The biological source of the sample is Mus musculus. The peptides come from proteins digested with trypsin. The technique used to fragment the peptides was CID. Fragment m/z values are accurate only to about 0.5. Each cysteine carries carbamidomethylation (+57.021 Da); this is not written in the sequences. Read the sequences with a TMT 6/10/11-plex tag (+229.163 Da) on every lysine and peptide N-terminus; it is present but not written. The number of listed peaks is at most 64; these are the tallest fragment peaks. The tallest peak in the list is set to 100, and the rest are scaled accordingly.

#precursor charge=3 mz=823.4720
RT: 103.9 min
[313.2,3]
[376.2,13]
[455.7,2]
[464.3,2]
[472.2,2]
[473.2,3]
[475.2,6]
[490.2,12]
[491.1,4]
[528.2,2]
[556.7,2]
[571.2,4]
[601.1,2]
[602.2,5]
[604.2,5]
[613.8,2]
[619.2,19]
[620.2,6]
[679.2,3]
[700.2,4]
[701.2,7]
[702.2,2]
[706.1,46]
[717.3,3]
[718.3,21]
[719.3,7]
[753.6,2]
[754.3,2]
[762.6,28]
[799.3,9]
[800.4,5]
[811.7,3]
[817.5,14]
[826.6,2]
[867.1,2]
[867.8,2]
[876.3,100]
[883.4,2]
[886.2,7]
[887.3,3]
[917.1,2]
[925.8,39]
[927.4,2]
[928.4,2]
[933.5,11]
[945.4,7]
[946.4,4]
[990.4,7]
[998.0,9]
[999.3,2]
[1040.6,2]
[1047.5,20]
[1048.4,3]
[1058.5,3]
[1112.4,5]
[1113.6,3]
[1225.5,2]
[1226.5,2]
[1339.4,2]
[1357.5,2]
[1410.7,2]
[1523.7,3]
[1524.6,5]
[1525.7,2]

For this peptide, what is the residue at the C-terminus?
K (lysine).

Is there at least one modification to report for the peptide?
Nope.

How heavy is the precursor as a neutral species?
Computed: 2467.394 Da. Method: (m/z − 1.00728) × 3.

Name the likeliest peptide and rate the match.
1. ELVEVSPLENAIQVVENK | 98%

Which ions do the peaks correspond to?
| m/z | ion |
|---|---|
| 376.2 | y1 |
| 490.2 | y2 |
| 491.1 | y2 M+1 |
| 571.2 | b3 |
| 601.1 | y3-H2O |
| 602.2 | y3-NH3 |
| 604.2 | b9-H2O++ |
| 619.2 | y3 |
| 620.2 | y3 M+1 |
| 701.2 | y4-NH3 |
| 702.2 | y4-NH3 M+1 |
| 706.1 | b11++ |
| 718.3 | y4 |
| 719.3 | y4 M+1 |
| 762.6 | b12++ |
| 799.3 | b5 |
| 876.3 | b14++ |
| 925.8 | b15++ |
| 928.4 | y6-NH3 |
| 945.4 | y6 |
| 946.4 | y6 M+1 |
| 1047.5 | b17++ or y17-NH3++ |
| 1058.5 | y7 |
| 1112.4 | y8-NH3 |
| 1113.6 | y8-NH3 M+1 |
| 1225.5 | b9 |
| 1410.7 | b11 |
| 1523.7 | b12 |

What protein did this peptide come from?
Dedicator of cytokinesis protein 3 (Dock3, Q8CIQ7), residues 1497 to 1514.

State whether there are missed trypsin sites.
Zero missed sites.

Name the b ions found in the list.
b3, b5, b9, b11, b12, b14 and b15.

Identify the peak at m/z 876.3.
At m/z 876.3: b14++, corresponding to the first 14 residues (ELVEVSPLENAIQV), charge 2+.